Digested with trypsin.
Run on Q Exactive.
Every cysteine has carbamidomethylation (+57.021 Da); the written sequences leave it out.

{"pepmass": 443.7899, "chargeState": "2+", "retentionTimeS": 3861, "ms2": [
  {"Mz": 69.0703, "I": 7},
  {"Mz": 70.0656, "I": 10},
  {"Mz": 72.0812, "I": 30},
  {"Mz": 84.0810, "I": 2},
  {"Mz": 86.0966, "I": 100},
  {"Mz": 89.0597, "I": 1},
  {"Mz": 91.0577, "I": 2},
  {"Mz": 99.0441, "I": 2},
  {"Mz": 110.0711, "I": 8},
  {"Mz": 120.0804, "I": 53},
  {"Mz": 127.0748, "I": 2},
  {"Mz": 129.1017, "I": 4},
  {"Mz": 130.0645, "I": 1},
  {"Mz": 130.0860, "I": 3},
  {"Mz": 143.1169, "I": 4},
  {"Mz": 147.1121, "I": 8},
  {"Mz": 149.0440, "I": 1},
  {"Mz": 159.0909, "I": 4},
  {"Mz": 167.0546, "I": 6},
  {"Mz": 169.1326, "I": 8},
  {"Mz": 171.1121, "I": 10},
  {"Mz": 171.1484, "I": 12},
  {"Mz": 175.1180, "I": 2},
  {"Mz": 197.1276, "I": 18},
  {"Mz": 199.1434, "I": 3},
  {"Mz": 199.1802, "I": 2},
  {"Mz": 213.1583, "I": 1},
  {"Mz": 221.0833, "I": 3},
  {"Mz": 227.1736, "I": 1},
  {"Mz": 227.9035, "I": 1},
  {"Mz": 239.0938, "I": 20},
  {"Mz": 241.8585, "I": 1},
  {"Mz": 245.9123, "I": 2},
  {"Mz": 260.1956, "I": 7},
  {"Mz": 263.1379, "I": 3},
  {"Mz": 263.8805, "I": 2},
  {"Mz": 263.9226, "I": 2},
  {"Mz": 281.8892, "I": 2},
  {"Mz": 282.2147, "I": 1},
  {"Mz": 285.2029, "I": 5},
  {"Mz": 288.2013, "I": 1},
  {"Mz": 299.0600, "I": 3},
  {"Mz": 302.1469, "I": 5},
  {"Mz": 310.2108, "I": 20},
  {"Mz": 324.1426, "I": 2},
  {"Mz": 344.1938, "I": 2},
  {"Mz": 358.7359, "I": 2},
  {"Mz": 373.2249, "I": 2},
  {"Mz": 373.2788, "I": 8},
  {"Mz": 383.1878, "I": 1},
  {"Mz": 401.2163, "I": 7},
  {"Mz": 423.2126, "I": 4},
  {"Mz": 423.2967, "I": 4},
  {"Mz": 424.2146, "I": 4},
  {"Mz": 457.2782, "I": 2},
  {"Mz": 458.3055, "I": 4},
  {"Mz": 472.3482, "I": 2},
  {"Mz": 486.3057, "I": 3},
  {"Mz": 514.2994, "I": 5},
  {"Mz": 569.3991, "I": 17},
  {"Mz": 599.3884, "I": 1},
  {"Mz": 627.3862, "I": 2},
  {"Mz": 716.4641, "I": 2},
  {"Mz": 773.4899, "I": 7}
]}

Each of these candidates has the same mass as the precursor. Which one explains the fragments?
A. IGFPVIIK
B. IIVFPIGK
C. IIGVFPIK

IGFPVIIK, choice A. b and y ion matches: 12 for A, 3 for B and 5 for C.

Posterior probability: 0.99
Ion assignments:
| m/z | ion |
|---|---|
| 70.0656 | imm P |
| 72.0812 | imm V |
| 84.0810 | imm K-NH3 |
| 86.0966 | imm L/I |
| 120.0804 | imm F |
| 129.1017 | y1-H2O |
| 130.0860 | y1-NH3 |
| 143.1169 | a2 |
| 147.1121 | y1 |
| 169.1326 | int(PV-CO) |
| 171.1121 | b2 |
| 197.1276 | int(PV) |
| 199.1802 | int(II-CO) |
| 213.1583 | int(VI) |
| 227.1736 | int(II) |
| 260.1956 | y2 |
| 285.2029 | y5^2+ |
| 302.1469 | int(GFP) |
| 310.2108 | int(PVI) |
| 344.1938 | int(FPV) |
| 358.7359 | y6^2+ |
| 373.2788 | y3 |
| 401.2163 | int(GFPV) |
| 423.2967 | int(PVII) |
| 457.2782 | int(FPVI) |
| 472.3482 | y4 |
| 486.3057 | a5 |
| 514.2994 | b5 |
| 569.3991 | y5 |
| 599.3884 | a6 |
| 627.3862 | b6 |
| 716.4641 | y6 |
| 773.4899 | y7 |